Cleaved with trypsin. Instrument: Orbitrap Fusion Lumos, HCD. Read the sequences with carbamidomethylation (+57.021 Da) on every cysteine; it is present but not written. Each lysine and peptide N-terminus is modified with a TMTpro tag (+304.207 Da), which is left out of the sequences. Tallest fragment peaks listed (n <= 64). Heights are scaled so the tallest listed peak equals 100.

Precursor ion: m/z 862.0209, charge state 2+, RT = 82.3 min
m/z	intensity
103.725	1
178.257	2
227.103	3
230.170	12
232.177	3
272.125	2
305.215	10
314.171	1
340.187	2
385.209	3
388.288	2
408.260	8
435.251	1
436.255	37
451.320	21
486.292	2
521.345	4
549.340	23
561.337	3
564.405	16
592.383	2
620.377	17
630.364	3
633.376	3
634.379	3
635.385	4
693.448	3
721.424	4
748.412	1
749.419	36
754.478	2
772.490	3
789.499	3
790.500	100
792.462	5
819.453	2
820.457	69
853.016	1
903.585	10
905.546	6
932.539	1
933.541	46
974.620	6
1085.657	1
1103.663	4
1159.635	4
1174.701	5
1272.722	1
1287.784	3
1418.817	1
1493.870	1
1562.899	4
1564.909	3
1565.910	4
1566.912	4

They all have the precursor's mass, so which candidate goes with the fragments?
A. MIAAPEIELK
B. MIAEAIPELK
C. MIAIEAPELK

B: MIAEAIPELK.

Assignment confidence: 99%
Explained peaks:
ion	m/z
y_4	790.500
b_5	820.457
b_6	933.541
b_1	436.255
b_4	749.419
b_2	549.340
y_1	451.320
b_3	620.377
y_2	564.405
y_5	903.585
whole tag	305.215
a_1	408.260
a_6	905.546
y_6	974.620
y_8	1174.701
a_5	792.462
a_2	521.345
a_4	721.424
y_7	1103.663
b_8	1159.635
y_9-18^2	635.385
internal-IAEA	385.209
y_3	693.448
y_9	1287.784
y_4-18	772.490
internal-PE	227.103
internal-IPE	340.187
internal-AEA	272.125
a_3	592.383
internal-IAE	314.171
precursor-18^2	853.016
b_9	1272.722
y_7-18	1085.657